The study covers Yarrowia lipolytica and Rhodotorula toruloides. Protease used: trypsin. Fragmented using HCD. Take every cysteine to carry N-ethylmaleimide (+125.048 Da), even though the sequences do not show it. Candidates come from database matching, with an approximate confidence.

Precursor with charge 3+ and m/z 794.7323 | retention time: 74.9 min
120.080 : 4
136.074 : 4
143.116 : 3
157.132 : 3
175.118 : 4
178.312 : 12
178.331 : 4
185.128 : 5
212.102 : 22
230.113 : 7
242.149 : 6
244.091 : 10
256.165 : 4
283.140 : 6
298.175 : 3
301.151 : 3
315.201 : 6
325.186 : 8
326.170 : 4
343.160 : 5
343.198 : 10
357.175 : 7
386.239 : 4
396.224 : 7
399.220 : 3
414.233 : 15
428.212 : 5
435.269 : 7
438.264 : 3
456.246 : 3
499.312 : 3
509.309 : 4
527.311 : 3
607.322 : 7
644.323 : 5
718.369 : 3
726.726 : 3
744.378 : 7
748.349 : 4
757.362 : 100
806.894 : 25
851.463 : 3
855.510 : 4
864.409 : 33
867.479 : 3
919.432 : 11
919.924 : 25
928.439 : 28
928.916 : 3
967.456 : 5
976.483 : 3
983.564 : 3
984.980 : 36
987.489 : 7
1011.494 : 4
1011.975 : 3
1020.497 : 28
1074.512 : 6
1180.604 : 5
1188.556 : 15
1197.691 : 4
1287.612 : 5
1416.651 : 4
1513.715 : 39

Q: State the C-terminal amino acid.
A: It is arginine (R).

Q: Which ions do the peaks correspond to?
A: 120.080 (imm(F)) | 157.132 (int(AL-CO)) | 175.118 (y(1)) | 185.128 (int(AL)) | 212.102 (b(3)-H2O) | 230.113 (b(3)) | 242.149 (int(LQ)) | 244.091 (int(QD)) | 256.165 (int(ALA)) | 283.140 (int(VNS-H2O)) | 301.151 (int(VNS)) | 315.201 (a(4)) | 325.186 (b(4)-H2O) | 326.170 (int(VPE)) | 343.160 (int(QDV)) | 343.198 (b(4)) | 357.175 (int(LQD)) | 386.239 (a(5)) | 396.224 (b(5)-H2O) | 414.233 (b(5)) | 428.212 (int(ALQD)) | 435.269 (y(3)) | 456.246 (int(LQDV)) | 509.309 (b(6)-H2O) | 527.311 (b(6)) | 607.322 (y(5)) | 644.323 (y(11)(2+)) | 744.378 (y(6)) | 748.349 (y(13)-H2O(2+)) | 757.362 (y(13)(2+)) | 806.894 (y(14)(2+)) | 851.463 (b(9)-H2O) | 864.409 (y(15)(2+)) | 919.432 (y(16)-H2O(2+)) | 919.924 (y(16)-NH3(2+)) | 928.439 (y(16)(2+)) | 976.483 (y(17)-NH3(2+)) | 984.980 (y(17)(2+)) | 987.489 (y(8)) | 1011.494 (y(18)-H2O(2+)) | 1011.975 (y(18)-NH3(2+)) | 1020.497 (y(18)(2+)) | 1074.512 (y(9)) | 1188.556 (y(10)) | 1287.612 (y(11)) | 1416.651 (y(12)) | 1513.715 (y(13))

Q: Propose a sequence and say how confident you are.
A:
1. ASALALQDVPEVNSGWHGDFIR, very high